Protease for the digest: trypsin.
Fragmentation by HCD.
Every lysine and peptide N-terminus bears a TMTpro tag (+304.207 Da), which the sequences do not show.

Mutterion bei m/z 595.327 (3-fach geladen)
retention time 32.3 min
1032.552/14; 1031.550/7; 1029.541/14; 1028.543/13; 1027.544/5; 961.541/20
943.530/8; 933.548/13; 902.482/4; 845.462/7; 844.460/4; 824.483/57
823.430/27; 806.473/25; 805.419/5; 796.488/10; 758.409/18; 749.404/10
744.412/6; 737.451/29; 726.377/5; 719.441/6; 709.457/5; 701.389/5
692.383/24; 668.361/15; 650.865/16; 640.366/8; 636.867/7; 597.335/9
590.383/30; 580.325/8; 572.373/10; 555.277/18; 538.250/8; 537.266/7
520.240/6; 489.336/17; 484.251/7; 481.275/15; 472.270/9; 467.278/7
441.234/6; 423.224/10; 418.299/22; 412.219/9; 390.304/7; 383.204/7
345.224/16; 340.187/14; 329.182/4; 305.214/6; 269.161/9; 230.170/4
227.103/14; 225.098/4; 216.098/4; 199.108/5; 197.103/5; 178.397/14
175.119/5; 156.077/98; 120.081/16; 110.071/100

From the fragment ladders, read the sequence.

Charge 3+ and m/z 595.327 put the neutral mass of the precursor at 1782.959 Da.

y ladder as read from the C-terminus, with water plus a proton (19.018) as the base:
y1 156.077: +137.059 = H
y2 269.161: +113.084 = L/I
y3 383.204: +114.043 = N
y4 484.251: +101.047 = T
y5 597.335: +113.084 = L/I
y6 726.377: +129.042 = E
y7 823.430: +97.053 = P
What remains between the final y ion and the whole peptide (MH+)? 960.54 = a gap, left open

Series: b; read from: N-terminus; start: a proton (1.007):
b1 418.299: +417.292 = L/I with the terminal +304.21
b2 489.336: +71.037 = A
b3 590.383: +101.047 = T
b4 737.451: +147.068 = F
b5 824.483: +87.032 = S
b6 961.541: +137.058 = H

IATFSHPELTNIH matches; calculated mass 1782.959 Da. These steps cannot tell L from I.

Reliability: very high, 99%
Fragment annotation: immonium H = 110.071, immonium F = 120.081, y1 = 156.077, internal-SH-28 = 197.103, internal-PE-28 = 199.108, internal-TN = 216.098, internal-SH = 225.098, internal-PE = 227.103, y2 = 269.161, tag ion = 305.214, internal-LTN = 329.182, internal-PEL = 340.187, y3 = 383.204, a1 = 390.304, y7^2 = 412.219, b1 = 418.299, internal-PELT = 441.234, b6-18^2 = 472.270, b6^2 = 481.275, y4 = 484.251, b2 = 489.336, internal-PELTN = 555.277, b3-18 = 572.373, b3 = 590.383, y5 = 597.335, b9^2 = 650.865, internal-PELTNI = 668.361, b10-18^2 = 692.383, b10^2 = 701.389, a4 = 709.457, b4-18 = 719.441, y6 = 726.377, b4 = 737.451, b11-18^2 = 749.404, b11^2 = 758.409, a5 = 796.488, y7-18 = 805.419, b5-18 = 806.473, y7 = 823.430, b5 = 824.483, a6 = 933.548, b6-18 = 943.530, b6 = 961.541